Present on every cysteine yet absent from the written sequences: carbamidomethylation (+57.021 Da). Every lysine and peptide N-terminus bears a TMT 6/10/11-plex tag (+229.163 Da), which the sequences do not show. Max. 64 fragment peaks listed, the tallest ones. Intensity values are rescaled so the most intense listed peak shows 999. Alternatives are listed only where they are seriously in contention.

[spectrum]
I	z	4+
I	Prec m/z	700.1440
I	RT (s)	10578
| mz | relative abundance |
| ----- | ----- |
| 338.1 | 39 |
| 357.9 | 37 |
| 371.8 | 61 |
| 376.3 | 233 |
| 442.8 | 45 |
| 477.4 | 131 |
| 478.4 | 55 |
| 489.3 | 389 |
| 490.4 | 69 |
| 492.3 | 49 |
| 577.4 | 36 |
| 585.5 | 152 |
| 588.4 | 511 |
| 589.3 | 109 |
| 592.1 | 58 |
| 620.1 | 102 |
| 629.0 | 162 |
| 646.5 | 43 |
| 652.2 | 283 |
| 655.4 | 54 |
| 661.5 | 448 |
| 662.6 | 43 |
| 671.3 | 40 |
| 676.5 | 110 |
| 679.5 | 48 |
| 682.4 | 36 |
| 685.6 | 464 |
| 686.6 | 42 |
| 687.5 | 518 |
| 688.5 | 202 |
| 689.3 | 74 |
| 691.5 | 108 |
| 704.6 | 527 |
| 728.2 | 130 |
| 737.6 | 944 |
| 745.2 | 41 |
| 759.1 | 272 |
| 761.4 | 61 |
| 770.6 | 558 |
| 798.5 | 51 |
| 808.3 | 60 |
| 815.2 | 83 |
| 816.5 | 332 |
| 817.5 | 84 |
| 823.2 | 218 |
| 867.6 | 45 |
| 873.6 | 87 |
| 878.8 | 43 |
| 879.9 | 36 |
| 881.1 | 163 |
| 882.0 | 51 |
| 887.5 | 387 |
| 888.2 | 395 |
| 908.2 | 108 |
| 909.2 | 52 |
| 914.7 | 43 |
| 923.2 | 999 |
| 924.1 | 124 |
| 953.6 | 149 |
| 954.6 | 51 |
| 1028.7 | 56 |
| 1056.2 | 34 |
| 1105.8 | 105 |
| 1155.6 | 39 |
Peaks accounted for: 371.8 is b4^2, 376.3 is y1, 442.8 is b6^2, 477.4 is y6^2, 489.3 is y2, 490.4 is y2 M+1, 492.3 is b7^2, 577.4 is y8^2, 585.5 is b9^2 or a3, 588.4 is y3, 589.3 is y3 M+1, 620.1 is b10-18^2, 629.0 is b10^2, 661.5 is b16^3, 676.5 is b11-18^2, 685.6 is b11^2, 687.5 is y4, 688.5 is y4 M+1, 704.6 is b17^3, 737.6 is b18^3, 759.1 is b12^2, 770.6 is b19^3, 798.5 is y5-18, 815.2 is y12^2, 816.5 is y5, 817.5 is y5 M+1, 823.2 is b13^2, 867.6 is b6-17, 887.5 is b14^2, 908.2 is y14^2, 923.2 is b15^2, 953.6 is y6, 954.6 is y6 M+1, 1028.7 is y17^2, 1056.2 is b17^2, 1105.8 is b18^2
Hits:
  QRVEAAVGESLFQEAHEVVLK (prob. 0.99)
Modifications: only the fixed ones
Elemental formula: C119[13C]8H207N31[15N]2O37
Error: -2.5 ppm
Intensity explained: 79%
Cleavages seen: 15 of 20
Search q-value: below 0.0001
Neutral mass: 2796.547 Da
Stretches of unproven order: Q1-E4, G8-E9

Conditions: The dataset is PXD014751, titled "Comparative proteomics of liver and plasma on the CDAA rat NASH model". The sample derives from Rattus norvegicus. enzyme=trypsin. Fragmentation was carried out by CID, with Orbitrap Fusion Lumos as the instrument. Fragments were measured at unit resolution, so match them within 0.5 m/z.